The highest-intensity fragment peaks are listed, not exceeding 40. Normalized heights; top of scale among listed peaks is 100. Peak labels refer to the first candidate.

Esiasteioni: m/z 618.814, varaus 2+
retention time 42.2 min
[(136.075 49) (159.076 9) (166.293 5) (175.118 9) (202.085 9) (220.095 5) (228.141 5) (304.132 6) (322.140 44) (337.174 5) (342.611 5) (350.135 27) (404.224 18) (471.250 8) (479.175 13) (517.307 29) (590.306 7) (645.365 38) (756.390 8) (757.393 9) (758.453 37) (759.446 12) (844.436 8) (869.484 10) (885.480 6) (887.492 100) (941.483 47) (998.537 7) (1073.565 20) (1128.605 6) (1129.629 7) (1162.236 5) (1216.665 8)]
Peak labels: y1 +R (175.118), y4 +TAG (404.224), y5 +I (517.307), y6 +Q (645.365), y7 +L (758.453), y8 +E (887.492), y9 +E[+57.0215] (1073.565), b2 +YE[+57.0215] (350.135), b3 +E (479.175), y8-H2O (869.484), a2 (322.140), Imm-Y (136.075)
Suggested sequence: YE[+57.0215]ELQITAGR, probability 0.60 / [+57.0215]-YEELQITAGR, probability 0.30
The peaks do not settle the modification site.

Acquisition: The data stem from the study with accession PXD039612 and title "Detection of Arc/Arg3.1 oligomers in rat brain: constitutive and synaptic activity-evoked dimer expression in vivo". The sample was obtained from Rattus norvegicus. enzyme=trypsin. MS instrument: Orbitrap Exploris 480 | fragmentation: HCD.